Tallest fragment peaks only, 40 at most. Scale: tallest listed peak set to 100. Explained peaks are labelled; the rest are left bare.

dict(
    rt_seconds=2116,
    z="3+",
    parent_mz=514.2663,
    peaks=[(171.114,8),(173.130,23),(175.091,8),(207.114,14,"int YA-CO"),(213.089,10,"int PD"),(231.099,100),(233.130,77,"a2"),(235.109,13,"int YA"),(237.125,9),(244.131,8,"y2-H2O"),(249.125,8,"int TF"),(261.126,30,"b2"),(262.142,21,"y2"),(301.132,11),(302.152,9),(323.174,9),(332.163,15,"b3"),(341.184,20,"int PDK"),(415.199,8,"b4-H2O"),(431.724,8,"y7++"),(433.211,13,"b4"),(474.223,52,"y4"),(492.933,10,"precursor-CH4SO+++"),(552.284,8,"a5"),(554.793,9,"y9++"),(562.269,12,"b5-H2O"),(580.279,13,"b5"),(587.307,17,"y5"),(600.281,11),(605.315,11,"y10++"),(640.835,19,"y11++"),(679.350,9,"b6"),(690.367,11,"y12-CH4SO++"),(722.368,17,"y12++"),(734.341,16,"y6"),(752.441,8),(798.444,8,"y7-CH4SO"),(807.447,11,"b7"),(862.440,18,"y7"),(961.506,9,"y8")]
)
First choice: PYATFVKM[+15.9949]LPDKD
How sure: near certain
Molecular formula: C71H109N15O21S | Mass error: +8.3 ppm | Share of listed intensity explained: 72% | Backbone bonds with an ion: 10 of 12

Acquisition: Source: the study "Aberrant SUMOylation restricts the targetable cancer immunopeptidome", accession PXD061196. This one is from Homo sapiens. Sample conditions: strain: Karpas-1106P; material: cells (cell line); health: primary mediastinal large B-cell lymphoma; extract: HLA class-I bound peptides (W6/32 immunopurification). Protease treatment was omitted before the peptides were measured. Spectra from Q Exactive, fragmentation method HCD.